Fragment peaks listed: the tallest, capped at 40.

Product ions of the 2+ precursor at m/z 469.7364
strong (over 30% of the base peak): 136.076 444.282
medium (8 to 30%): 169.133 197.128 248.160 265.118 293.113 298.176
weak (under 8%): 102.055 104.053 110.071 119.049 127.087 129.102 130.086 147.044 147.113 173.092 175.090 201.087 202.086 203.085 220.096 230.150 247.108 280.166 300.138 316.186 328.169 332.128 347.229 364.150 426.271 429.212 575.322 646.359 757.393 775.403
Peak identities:
147.11 → y1
248.16 → y2
347.23 → y3
444.28 → y4
575.32 → y5
646.36 → y6
775.40 → y7
293.11 → b2
364.15 → b3
129.10 → y1-H2O
130.09 → y1-NH3
230.15 → y2-H2O
426.27 → y4-H2O
757.39 → y7-H2O
265.12 → a2
169.13 → int(PV-CO)
173.09 → int(EA-CO)
175.09 → int(AM-CO)
197.13 → int(PV)
201.09 → int(EA)
203.09 → int(AM)
280.17 → int(PVT-H2O)
298.18 → int(PVT)
300.14 → int(AMP)
328.17 → int(MPV)
332.13 → int(EAM)
102.06 → imm. E
104.05 → imm. M
136.08 → imm. Y
Rank 1: YEAMPVTK (confidence 99%)
Modifications: none | Elemental formula: C42H67N9O13S | Calculated mass: 937.4579 Da | Intensity explained: 94% | Precursor neutral mass: 937.458 Da | Order taken from the database: none

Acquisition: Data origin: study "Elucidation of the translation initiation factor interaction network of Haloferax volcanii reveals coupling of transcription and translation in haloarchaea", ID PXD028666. Species sampled: Haloferax volcanii. Experimental condition: material: cytoplasmic extract, nickel affinity eluate; extract: His6-tag co-affinity isolation, tryptic digest. Enzymatic digestion was performed using trypsin. Which instrument and fragmentation? LTQ Orbitrap Velos and HCD.